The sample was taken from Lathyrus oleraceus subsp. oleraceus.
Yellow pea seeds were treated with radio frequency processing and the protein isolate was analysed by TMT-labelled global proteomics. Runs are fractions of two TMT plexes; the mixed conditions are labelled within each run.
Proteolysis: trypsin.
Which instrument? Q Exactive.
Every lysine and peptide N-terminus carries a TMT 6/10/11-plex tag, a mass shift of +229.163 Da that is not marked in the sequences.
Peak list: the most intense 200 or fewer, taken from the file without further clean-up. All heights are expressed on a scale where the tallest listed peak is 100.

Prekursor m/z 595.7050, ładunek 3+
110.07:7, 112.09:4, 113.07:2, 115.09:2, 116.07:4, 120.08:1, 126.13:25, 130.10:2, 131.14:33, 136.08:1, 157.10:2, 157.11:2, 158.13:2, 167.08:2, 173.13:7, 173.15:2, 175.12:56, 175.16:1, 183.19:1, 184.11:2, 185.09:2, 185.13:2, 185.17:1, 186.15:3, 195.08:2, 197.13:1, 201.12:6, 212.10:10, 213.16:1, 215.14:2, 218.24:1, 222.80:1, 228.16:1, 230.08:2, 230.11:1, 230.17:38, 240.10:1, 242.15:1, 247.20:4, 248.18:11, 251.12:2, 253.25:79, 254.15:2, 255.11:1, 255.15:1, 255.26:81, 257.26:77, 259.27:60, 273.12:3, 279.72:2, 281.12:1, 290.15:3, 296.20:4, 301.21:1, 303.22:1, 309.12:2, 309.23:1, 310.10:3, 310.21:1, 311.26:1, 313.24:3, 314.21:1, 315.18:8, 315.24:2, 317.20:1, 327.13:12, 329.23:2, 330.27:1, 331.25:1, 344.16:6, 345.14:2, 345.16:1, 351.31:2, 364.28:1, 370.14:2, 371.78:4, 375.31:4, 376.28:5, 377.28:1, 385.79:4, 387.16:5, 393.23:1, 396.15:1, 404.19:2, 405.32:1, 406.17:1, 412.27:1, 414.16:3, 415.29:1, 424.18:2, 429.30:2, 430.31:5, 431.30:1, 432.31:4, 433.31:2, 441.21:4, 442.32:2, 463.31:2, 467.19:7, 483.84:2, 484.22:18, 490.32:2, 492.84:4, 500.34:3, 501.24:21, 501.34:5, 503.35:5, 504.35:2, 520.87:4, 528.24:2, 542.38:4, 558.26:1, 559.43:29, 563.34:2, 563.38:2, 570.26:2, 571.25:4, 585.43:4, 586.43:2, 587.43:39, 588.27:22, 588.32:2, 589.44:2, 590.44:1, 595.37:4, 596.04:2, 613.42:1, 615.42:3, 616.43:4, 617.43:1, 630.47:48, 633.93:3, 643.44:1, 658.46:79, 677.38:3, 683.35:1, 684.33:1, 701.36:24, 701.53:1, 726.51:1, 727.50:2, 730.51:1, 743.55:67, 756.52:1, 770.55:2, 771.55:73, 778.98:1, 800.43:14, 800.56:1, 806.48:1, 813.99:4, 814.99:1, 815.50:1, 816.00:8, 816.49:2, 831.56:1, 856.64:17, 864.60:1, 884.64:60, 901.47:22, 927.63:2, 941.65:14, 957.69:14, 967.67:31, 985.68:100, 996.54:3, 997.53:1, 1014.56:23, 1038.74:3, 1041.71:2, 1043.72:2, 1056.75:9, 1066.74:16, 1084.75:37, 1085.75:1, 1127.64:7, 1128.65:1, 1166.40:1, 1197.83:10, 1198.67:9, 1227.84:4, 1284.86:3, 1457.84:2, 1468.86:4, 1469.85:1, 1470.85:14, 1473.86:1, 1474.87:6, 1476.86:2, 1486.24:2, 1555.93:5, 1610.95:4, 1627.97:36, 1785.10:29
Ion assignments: 112.09 immonium R-17, 126.13 tag reporter, 131.14 tag reporter, 157.10 SP-28 internal, 157.11 y1-18, 167.08 SP-18 internal, 173.13 TV-28 internal, 175.12 y1, 184.11 PN-28 internal, 185.09 SP internal, 185.13 AI internal, 185.17 VL-28 internal, 197.13 LT-18 internal, 201.12 TV internal, 212.10 PN internal, 213.16 VL internal, 215.14 LT internal, 230.08 ND internal, 230.17 intact tag, 251.12 y4^2, 273.12 y2-17, 290.15 y2, 296.20 LTV-18 internal, 314.21 LTV internal, 327.13 PND internal, 387.16 y3-17, 404.19 y3, 414.16 SPND internal, 484.22 y4-17, 501.24 y4, 559.43 a1, 570.26 y5-18, 571.25 y5-17, 587.43 b1, 588.27 y5, 630.47 a2, 633.93 b8-18^2, 658.46 b2, 683.35 y6-18, 684.33 y6-17, 701.36 y6, 743.55 a3, 771.55 b3, 800.43 y7, 856.64 a4, 884.64 b4, 901.47 y8, 957.69 a5, 967.67 b5-18, 985.68 b5, 996.54 y9-18, 997.53 y9-18+i, 1014.56 y9, 1056.75 a6, 1066.74 b6-18, 1084.75 b6, 1085.75 b6+i, 1127.64 y10, 1128.65 y10+i, 1197.83 b7, 1198.67 y11, 1284.86 b8, 1785.10 prec
Candidate: KAILTVLSPNDR
Match confidence: high
Competing matches: n/a
Explained intensity: 62%; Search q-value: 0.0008; Neutral mass: 1784.093 Da; Termini: one end was not made by the enzyme